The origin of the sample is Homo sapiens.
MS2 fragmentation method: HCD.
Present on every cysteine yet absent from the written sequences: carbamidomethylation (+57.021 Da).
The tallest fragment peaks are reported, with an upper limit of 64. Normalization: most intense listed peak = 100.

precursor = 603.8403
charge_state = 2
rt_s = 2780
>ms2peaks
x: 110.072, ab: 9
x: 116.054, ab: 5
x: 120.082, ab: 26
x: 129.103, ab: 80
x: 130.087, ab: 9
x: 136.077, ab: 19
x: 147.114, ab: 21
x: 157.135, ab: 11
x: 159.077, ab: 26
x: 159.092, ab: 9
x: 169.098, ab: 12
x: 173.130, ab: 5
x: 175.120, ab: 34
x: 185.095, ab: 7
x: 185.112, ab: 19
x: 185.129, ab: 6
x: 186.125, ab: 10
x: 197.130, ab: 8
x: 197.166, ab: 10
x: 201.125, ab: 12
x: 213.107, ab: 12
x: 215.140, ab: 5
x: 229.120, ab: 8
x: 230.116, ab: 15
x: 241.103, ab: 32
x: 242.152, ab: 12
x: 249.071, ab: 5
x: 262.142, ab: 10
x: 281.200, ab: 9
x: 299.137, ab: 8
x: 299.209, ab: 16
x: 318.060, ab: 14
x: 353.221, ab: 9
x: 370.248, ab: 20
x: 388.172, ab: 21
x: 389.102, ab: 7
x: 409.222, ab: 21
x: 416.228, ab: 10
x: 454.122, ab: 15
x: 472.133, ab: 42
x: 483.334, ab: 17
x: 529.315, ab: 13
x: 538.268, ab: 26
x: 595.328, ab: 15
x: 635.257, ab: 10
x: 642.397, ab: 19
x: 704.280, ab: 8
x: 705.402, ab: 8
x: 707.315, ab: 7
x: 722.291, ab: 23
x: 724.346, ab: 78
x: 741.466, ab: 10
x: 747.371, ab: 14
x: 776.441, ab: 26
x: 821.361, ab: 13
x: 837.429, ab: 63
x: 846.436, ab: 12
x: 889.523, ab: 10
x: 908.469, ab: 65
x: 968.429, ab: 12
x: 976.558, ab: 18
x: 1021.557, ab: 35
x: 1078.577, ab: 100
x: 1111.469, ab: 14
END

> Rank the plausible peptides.
#1 KGLALWEAYR	firm, 99%

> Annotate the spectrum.
mz,ion
175.120,y1
409.222,y3
538.268,y4
724.346,y5
837.429,y6
908.469,y7
1021.557,y8
1078.577,y9
186.125,b2
299.209,b3
370.248,b4
483.334,b5
707.315,y5-NH3
169.098,b2-NH3
281.200,b3-H2O
353.221,b4-NH3
595.328,precursor-NH3²⁺
157.135,LA-CO internal
185.129,LA internal
242.152,GLA internal
136.077,imm Y
159.092,imm W

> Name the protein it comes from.
Spliceosome associated factor 3, U4/U6 recycling protein (SART3, Q15020), residues 223 to 232.